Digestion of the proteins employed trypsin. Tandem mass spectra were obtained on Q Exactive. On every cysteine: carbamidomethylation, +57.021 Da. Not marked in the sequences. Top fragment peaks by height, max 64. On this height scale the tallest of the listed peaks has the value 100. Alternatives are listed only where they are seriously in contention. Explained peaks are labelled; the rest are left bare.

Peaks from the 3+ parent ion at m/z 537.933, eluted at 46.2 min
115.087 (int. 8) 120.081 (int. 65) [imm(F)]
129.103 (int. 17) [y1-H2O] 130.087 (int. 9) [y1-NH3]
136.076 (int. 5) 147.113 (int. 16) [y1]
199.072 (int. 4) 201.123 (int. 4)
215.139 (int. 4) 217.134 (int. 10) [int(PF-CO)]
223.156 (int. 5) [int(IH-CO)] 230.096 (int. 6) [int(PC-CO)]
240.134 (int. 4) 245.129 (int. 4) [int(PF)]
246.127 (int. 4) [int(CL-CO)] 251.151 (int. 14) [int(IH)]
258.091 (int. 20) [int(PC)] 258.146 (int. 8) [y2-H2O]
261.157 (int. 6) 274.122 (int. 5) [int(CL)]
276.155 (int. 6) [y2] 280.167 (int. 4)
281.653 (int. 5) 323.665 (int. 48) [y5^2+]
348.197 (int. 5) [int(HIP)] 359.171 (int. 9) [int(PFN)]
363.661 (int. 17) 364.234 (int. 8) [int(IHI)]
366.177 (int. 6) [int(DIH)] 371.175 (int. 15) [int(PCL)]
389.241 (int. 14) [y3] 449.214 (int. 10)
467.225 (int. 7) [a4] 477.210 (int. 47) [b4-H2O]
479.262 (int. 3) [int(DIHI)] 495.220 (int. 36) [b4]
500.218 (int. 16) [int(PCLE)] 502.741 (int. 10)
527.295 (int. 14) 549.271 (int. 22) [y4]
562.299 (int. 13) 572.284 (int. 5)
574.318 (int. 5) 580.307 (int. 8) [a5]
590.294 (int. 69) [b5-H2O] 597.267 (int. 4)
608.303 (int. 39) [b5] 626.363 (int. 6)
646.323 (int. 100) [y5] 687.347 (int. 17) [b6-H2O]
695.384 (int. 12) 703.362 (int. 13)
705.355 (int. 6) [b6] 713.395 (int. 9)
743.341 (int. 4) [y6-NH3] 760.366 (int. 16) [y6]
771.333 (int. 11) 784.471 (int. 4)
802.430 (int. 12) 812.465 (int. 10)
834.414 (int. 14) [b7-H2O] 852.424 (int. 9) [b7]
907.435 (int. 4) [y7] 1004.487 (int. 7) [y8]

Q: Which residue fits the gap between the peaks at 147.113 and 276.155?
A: The residue mass of glutamate (E) is 129.043, which matches the gap of 129.042.

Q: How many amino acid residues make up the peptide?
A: Its length is 13 residues.

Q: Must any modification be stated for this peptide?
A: Negative.

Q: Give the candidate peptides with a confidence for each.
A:
1) EDIHIPFNPCLEK (prob. 99%)
Looks chimeric with: RGEIAVSVVEEAINK, charge 3, m/z 538.63; its peaks: y2 = 261.16 | b5 = 527.30 | y5 = 574.32 | b6 = 626.36 | y6 = 703.36 | b7 = 713.40 | y7 = 802.43 | b8 = 812.47